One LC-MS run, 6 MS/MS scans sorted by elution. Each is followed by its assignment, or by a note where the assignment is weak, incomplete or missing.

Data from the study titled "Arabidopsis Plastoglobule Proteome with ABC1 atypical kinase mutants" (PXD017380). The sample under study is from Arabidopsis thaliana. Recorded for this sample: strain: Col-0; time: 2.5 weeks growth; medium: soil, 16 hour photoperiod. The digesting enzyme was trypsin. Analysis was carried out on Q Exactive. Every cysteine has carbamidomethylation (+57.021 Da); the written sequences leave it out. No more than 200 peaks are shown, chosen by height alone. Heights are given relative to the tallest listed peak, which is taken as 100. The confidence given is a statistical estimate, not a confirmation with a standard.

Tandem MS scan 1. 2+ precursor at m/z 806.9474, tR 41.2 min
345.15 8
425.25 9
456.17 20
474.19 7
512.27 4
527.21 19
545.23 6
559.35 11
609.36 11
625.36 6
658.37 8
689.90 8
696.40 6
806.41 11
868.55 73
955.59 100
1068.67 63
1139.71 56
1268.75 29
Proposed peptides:
- ESQEALSPLVDLALK (90%)
Mods: none; Precursor error: +5.1 ppm; Intensity explained: 90%
Assignments:
345.15,b3
456.17,b4-H2O
474.19,b4
527.21,b5-H2O
545.23,b5
559.35,y5
609.36,int(PLVDLA)
689.90,y13-H2O++
868.55,y8
955.59,y9
1068.67,y10
1139.71,y11
1268.75,y12

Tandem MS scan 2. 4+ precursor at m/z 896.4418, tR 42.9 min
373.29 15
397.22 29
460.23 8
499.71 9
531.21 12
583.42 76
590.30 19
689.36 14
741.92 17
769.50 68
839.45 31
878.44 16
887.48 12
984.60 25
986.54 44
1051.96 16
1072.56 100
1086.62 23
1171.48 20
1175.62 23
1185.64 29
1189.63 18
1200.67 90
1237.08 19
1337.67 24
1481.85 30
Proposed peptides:
- TENDAADTGDYM[Oxidation]IKPQSFTPAIDTSQWPILLK (60%)
Assignments:
373.29,y3
460.23,int(PQSF)
531.21,b5
583.42,y5
769.50,y6
984.60,y8
1200.67,y10
1481.85,y13

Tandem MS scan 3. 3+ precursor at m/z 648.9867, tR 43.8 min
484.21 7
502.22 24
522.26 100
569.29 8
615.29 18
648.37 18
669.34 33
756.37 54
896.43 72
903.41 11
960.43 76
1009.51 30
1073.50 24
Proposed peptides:
- ASDLDIASVLGM[Oxidation]SFPSYR (90%)
Mods: oxidation on M12; Precursor error: +4.3 ppm; Intensity explained: 95%
Assignments:
484.21,b5-H2O
502.22,b5
522.26,y4
615.29,b6
669.34,y5
756.37,y6
896.43,y8-CH4SO
903.41,y7
960.43,y8
1009.51,y9-CH4SO
1073.50,y9

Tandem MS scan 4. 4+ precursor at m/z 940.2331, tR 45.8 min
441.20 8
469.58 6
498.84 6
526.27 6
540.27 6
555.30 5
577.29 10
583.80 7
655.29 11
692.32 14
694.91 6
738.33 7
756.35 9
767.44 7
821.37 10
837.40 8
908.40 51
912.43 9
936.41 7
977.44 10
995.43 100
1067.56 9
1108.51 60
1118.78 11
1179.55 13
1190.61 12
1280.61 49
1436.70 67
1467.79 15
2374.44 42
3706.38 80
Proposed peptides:
- LKPEEAVQATLSSLPDEVVDTVGVTALSSEDSVSER (90%)
Mods: none; Precursor error: +6.4 ppm; Intensity explained: 66%
Assignments:
441.20,int(PDEV)
577.29,y5
655.29,int(PDEVVD)
692.32,y6
767.44,b7
821.37,y7
908.40,y8
977.44,y9-H2O
995.43,y9
1067.56,b10
1108.51,y10
1179.55,y11
1280.61,y12
1436.70,y14
1467.79,b14

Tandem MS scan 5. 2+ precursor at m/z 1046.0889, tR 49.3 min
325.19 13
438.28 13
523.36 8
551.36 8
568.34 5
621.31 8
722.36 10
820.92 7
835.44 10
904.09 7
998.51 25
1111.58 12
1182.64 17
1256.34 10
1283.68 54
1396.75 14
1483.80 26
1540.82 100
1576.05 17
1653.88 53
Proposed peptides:
- LPLNLGSITALYLTFANNR (99%)
Mods: none; Precursor error: +5.2 ppm; Intensity explained: 86%
Assignments:
438.28,b4
523.36,a5
551.36,b5
621.31,y5
722.36,y6
835.44,y7
998.51,y8
1111.58,y9
1182.64,y10
1283.68,y11
1396.75,y12
1483.80,y13
1540.82,y14
1653.88,y15

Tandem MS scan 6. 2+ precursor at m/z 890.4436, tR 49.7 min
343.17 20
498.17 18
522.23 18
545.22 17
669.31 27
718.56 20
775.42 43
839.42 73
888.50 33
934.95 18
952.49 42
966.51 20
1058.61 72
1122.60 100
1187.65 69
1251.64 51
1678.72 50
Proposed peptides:
- GGLDWEGLLGLFAEM[Oxidation]R (90%)
Mods: oxidation on M15; Precursor error: +3.6 ppm; Intensity explained: 79%
Assignments:
343.17,b4
522.23,y4
669.31,y5
775.42,y7-CH4SO
839.42,y7
888.50,y8-CH4SO
952.49,y8
1058.61,y10-CH4SO
1122.60,y10
1187.65,y11-CH4SO
1251.64,y11